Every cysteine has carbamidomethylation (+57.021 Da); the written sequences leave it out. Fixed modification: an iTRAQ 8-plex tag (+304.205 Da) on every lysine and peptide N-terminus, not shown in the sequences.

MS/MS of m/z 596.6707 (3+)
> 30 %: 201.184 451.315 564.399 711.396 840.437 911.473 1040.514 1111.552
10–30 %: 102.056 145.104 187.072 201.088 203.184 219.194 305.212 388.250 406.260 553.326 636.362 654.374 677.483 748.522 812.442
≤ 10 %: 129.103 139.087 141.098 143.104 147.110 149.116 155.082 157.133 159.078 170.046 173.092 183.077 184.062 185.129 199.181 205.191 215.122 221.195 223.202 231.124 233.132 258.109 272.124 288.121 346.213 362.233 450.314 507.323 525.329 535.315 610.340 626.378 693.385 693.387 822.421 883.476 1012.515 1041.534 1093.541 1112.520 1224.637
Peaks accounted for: 102.056 = imm. E; 157.133 = int AL-CO; 159.078 = int TG; 173.092 = int EA-CO; 183.077 = int EA-H2O; 185.129 = int AL; 187.072 = int GE; 201.088 = int EA; 258.109 = int GEA; 272.124 = int AEA; 288.121 = int TGE; 305.212 = whole tag; 406.260 = b1+; 451.315 = y1+; 525.329 = a2+; 535.315 = b2-H2O+; 553.326 = b2+; 564.399 = y2+; 626.378 = a3+; 636.362 = b3-H2O+; 654.374 = b3+; 677.483 = y3+; 693.387 = b4-H2O+; 711.396 = b4+; 748.522 = y4+; 812.442 = a5+; 822.421 = b5-H2O+; 840.437 = b5+; 883.476 = a6+; 911.473 = b6+; 1012.515 = a7+; 1040.514 = b7+; 1041.534 = b7+ isotope; 1093.541 = b8-H2O+; 1111.552 = b8+; 1224.637 = b9+
Match: TFTGEAEALLK
Match probability: 99%
Runners-up: none
Mods: only the fixed ones; Explained intensity: 76%; Backbone bonds with an ion: 10 of 10; Observed mass: 1786.990 Da

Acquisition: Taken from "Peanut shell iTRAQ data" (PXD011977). Organism of origin: Arachis hypogaea. The digest was prepared with trypsin. Spectra were acquired on TripleTOF 5600.